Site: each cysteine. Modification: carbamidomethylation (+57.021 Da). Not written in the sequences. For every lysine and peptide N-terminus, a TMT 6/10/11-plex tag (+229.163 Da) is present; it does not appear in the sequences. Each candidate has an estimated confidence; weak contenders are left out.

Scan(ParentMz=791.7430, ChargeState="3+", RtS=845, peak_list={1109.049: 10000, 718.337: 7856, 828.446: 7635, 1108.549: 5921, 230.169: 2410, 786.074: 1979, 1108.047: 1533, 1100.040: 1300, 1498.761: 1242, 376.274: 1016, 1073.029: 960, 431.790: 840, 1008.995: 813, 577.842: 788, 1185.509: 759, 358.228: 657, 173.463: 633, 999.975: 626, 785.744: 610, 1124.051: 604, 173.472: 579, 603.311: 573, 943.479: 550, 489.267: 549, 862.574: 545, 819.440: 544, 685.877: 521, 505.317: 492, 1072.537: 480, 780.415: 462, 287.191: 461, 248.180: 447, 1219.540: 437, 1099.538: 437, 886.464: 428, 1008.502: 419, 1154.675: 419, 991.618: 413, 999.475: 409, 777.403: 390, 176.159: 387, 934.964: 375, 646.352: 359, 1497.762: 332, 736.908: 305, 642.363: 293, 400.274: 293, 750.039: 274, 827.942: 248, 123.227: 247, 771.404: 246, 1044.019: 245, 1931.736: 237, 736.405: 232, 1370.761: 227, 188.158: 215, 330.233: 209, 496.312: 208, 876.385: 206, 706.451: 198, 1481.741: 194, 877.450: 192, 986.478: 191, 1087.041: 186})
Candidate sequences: {"GAMNDPSTSEYEKEK": "99%"}
PTMs: only the fixed ones
Chemical formula: C93[13C]12H168N21[15N]3O35S
Matched intensity: 53%
Species: Chaetomium thermophilum
Neutral mass: 2372.207 Da
Peak assignments: 376.27 -> y1 +K, 505.32 -> y2 +E, 862.57 -> y3 +K, 431.79 -> y3++, 991.62 -> y4 +E, 496.31 -> y4++, 1154.68 -> y5 +Y, 577.84 -> y5++, 642.36 -> y6++ +E, 1370.76 -> y7 +S, 685.88 -> y7++, 736.41 -> y8++ +T, 828.45 -> y10++ +PS, 1008.50 -> y13++ +MND, 1044.02 -> y14++ +A, 287.19 -> b1 +G, 358.23 -> b2 +A, 489.27 -> b3 +M, 603.31 -> b4 +N, 718.34 -> b5 +D, 1219.54 -> b10, 934.96 -> b13++ +YEK, 999.48 -> b14++ +E, 771.40 -> y9-NH3++, 819.44 -> y10-H2O++, 877.45 -> y11-NH3++, 330.23 -> a2, 785.74 -> precursor-H2O+++, 786.07 -> precursor-NH3+++, 230.17 -> intact tag, 736.91 -> y8++ isotope, 999.98 -> b14++ isotope, 1009.00 -> y13++ isotope

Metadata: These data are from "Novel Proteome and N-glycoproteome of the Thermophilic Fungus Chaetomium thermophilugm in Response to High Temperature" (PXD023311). Origin (species): Thermochaetoides thermophila. Sample details: strain: CGMCC 3.17990; material: mycelium; medium: CCM medium; time: 3 days growth; temperature: 30, 50 and 55 °C mixed in one TMT set; fraction: 16. The proteins underwent trypsin digestion. Fragment spectra were generated by HCD and measured on Q Exactive Plus.